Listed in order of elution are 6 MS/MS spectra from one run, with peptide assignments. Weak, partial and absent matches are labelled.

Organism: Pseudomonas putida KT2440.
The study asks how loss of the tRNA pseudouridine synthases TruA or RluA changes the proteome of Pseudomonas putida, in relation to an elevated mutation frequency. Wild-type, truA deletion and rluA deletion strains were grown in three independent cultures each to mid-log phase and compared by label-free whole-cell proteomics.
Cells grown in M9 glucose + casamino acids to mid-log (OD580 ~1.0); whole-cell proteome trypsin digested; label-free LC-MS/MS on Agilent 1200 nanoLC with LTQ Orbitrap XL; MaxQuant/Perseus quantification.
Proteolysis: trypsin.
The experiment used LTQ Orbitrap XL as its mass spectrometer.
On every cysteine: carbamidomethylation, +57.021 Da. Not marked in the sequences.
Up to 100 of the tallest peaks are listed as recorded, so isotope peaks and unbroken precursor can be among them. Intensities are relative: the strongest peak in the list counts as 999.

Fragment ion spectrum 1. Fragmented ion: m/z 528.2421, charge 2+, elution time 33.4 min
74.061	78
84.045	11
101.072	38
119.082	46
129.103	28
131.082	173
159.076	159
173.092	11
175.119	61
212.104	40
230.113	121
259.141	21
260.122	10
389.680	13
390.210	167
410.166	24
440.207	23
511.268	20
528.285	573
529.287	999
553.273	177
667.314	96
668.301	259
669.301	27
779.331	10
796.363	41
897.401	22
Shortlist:
1) SATQN(deam)YGTGR (fairly high, 85%)
2) SATQ(deam)NYGTGR (very low, 10%)
Mods: deamidation on N5 | Intensity explained: 44%
Fragment assignments for the leading candidate:
- imm(T), 74.06
- imm(Q-NH3), 84.05
- imm(Q), 101.07
- a2, 131.08
- b2, 159.08
- internal AT, 173.09
- y1, 175.12
- internal TQ-H2O, 212.10
- internal TQ, 230.11
- b3, 260.12
- y7-H2O++, 389.68
- y4, 390.21
- y5, 553.27
- y6, 668.30
- y6 13C, 669.30
- y7-NH3, 779.33
- y7, 796.36
- y8, 897.40

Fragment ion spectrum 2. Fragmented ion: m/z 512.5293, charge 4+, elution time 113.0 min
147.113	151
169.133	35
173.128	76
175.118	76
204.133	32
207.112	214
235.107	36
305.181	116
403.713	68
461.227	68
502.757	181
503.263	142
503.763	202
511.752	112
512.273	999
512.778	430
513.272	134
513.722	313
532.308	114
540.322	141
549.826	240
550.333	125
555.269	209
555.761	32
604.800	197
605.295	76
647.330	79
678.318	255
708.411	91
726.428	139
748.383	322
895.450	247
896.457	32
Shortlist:
1) VRGGLGVSIVSTN(deam)KGVMTDR (fairly high, 90%)
Mods: deamidation on N13 | Intensity explained: 22%
Fragment assignments:
- y1, 175.12
- y7++, 403.71
- y8++, 461.23
- b6, 540.32
- y10++, 555.27
- y11++, 604.80
- y6, 678.32
- b8-H2O, 708.41
- b8, 726.43

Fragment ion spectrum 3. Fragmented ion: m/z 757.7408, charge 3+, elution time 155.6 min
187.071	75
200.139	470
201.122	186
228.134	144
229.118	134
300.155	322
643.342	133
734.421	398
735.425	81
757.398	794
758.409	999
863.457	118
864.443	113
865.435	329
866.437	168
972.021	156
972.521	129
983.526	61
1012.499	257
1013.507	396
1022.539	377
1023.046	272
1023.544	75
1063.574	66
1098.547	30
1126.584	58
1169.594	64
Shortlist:
1) NLTGGVATLFKAN(deam)GVTSIQGHGK (low, 60%)
2) another sequence or form (low, 40%)
Fragment assignments:
- a2, 200.14
- b2, 228.13
- y20++, 972.02
- y20++ 13C, 972.52
- y10, 983.53
- y21++, 1022.54
- y21++ 13C, 1023.05
- y21++ 13C2, 1023.54
- y11, 1098.55
- y12, 1169.59

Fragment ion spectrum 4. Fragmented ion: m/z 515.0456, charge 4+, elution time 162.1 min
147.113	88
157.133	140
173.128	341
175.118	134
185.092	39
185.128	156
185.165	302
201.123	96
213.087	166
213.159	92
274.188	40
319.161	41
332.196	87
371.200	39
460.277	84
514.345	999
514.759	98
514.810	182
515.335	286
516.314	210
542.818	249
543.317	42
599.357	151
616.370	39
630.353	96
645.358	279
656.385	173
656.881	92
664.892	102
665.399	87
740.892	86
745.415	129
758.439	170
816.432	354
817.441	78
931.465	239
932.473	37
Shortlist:
1) RVDVPYRVVINEGVELAK isolated at M+1 (fairly high, 90%)
Mods: none | Intensity explained: 21%
Fragment assignments:
- y1, 147.11
- y2-NH3, 201.12
- b3, 371.20
- y4, 460.28
- b9++, 542.82
- b9++ 13C, 543.32
- b10++, 599.36
- y6, 616.37
- b11++, 656.39
- b11++ 13C, 656.88
- b13-NH3++, 740.89
- y7, 745.42

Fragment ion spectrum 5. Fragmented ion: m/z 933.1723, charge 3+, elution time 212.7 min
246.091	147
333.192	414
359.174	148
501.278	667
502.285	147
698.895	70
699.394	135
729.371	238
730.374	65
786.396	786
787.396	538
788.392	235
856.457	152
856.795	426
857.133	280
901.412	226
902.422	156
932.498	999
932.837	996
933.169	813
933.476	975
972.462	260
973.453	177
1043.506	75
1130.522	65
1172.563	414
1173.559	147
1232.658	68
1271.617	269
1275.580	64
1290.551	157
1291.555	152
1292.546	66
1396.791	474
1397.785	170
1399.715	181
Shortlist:
1) LDPYRPLDSDVKPIQIDVVALDWK isolated at M+2 (low, 60%)
2) another sequence or form (low, 40%)
Fragment assignments:
- y2, 333.19
- y12++, 698.90
- y12++ 13C, 699.39
- prec+++, 932.50
- prec+++ 13C, 932.84
- prec+++ 13C2, 933.17
- b10, 1172.56
- b10 13C, 1173.56
- b11, 1271.62
- y12, 1396.79
- y12 13C, 1397.79
- b12, 1399.72

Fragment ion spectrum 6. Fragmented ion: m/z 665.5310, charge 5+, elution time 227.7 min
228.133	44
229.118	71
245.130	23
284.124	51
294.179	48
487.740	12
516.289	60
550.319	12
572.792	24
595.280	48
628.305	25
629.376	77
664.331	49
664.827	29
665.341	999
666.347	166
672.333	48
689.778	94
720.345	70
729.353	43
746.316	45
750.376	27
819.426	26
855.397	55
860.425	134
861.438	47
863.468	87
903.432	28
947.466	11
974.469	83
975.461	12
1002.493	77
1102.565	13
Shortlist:
1) MVEEMGLELITHVNPEGVAQGINPFTHGSSK isolated at M+2 (low, 55%)
2) another sequence or form (low, 45%)
Fragment assignments:
- internal GVA, 228.13
- internal PEG, 284.12
- y9++, 487.74
- y11++, 572.79
- y12-NH3++, 628.31
- y13++, 672.33
- y15++, 750.38
- y8, 860.43
- b16-NH3++, 903.43
- y9, 974.47